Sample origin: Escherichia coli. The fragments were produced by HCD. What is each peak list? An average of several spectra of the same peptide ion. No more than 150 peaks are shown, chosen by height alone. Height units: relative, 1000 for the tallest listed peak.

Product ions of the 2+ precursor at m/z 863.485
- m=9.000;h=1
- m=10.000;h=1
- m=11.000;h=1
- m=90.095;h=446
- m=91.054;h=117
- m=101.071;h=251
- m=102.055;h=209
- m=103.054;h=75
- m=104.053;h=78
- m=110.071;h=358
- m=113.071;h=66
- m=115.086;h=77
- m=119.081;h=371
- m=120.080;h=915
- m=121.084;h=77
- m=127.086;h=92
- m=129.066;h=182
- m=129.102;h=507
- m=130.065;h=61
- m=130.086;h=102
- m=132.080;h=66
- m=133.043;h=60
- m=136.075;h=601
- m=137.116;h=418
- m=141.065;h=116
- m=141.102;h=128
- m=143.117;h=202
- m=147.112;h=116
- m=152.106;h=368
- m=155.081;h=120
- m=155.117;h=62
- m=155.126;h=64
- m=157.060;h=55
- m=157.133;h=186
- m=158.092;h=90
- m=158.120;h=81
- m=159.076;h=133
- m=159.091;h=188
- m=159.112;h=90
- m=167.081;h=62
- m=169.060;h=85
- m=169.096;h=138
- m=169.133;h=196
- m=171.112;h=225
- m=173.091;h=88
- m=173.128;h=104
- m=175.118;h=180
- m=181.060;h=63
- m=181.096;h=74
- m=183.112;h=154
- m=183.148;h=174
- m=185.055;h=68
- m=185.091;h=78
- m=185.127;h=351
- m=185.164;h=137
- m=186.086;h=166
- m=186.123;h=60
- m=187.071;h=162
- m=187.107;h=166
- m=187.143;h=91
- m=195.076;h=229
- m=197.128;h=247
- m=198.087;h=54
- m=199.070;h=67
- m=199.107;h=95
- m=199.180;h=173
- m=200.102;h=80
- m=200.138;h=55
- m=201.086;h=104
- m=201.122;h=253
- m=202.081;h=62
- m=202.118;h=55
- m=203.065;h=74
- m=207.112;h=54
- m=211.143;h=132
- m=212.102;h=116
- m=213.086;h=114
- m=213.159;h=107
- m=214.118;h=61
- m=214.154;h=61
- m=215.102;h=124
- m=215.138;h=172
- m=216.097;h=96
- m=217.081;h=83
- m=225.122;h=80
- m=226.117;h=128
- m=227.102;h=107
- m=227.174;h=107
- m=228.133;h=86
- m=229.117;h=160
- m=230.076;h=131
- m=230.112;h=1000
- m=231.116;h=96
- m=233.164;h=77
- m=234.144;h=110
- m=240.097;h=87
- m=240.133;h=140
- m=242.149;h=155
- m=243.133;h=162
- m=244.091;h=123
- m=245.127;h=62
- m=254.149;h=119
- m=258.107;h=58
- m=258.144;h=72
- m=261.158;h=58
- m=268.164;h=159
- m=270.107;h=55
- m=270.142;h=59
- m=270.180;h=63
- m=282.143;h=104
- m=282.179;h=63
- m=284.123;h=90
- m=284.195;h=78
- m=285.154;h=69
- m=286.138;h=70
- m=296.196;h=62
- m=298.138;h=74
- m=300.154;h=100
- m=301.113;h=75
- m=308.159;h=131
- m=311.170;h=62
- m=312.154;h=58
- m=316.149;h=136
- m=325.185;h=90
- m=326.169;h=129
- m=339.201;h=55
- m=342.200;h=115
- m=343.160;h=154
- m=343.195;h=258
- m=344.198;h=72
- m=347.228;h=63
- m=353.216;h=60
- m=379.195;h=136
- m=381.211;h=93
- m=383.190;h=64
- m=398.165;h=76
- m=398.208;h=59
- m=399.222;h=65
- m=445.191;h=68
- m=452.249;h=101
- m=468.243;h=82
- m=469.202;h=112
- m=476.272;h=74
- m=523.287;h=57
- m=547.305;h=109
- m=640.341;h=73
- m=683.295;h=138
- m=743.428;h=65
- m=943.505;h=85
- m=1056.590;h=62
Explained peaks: y1 147.112 | y2 234.144 | y3 347.228 | y4 476.272 | y5 547.305 | y6 743.428 | y8 943.505 | y9 1056.590 | b2 230.112 | b3 343.195 | y1-H2O 129.102 | y1-NH3 130.086 | b2-H2O 212.102 | b2-NH3 213.086 | b3-H2O 325.185 | b3-NH3 326.169 | a2 202.118 | immonium Q 101.071 | immonium E 102.055 | b2 M+1 231.116 | b3 M+1 344.198
Top hit: TQLIDVIAEK(cr)AELSK
Confidence: 85%
Next best: something unlisted (confidence 15%)
Mods: crotonylation on K10 | Elemental formula: C77H132N18O26 | Theoretical neutral mass: 1724.9560 Da | Bond coverage: 10 of 14 | Protein: DNA-binding protein HU-alpha (hupA, P0ACF0) | Organism: Escherichia coli | Stretches of unproven order: T1-Q2, I4-V6, A8-E9